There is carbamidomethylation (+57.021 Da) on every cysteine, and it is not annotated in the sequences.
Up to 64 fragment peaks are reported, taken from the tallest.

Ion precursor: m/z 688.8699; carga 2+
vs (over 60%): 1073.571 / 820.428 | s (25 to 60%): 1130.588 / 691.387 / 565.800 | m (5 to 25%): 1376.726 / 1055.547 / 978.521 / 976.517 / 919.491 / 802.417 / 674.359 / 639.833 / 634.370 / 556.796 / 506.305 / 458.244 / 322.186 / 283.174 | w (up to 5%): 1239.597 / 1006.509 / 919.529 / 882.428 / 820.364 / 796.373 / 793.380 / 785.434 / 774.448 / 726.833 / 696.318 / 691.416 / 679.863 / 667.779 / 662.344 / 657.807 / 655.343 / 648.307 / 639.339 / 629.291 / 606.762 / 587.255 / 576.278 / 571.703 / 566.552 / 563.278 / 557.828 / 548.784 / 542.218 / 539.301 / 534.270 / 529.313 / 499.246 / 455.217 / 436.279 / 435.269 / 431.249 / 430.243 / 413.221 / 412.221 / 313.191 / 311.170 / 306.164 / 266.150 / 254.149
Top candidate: VFGPGVEGQALFR - almost certain
PTMs: none
Mass error: +0.3 ppm
Intensity explained: 76%
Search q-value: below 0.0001
Precursor neutral mass: 1375.725 Da
Fragment ions: 254.149 (PGV internal), 311.170 (GPGV internal), 322.186 (y2), 430.243 (a5), 435.269 (y3), 458.244 (b5), 506.305 (y4), 539.301 (b6-H2O), 556.796 (y11-H2O++), 565.800 (y11++), 634.370 (y5), 639.339 (y12++), 674.359 (y6-NH3), 679.863 (precursor-H2O++), 691.387 (y6), 802.417 (y7-H2O), 820.428 (y7), 919.491 (y8), 976.517 (y9), 1055.547 (b11), 1073.571 (y10), 1130.588 (y11), 1376.726 (precursor)

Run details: Proteins were cut into peptides with trypsin. The instrument was timsTOF Pro.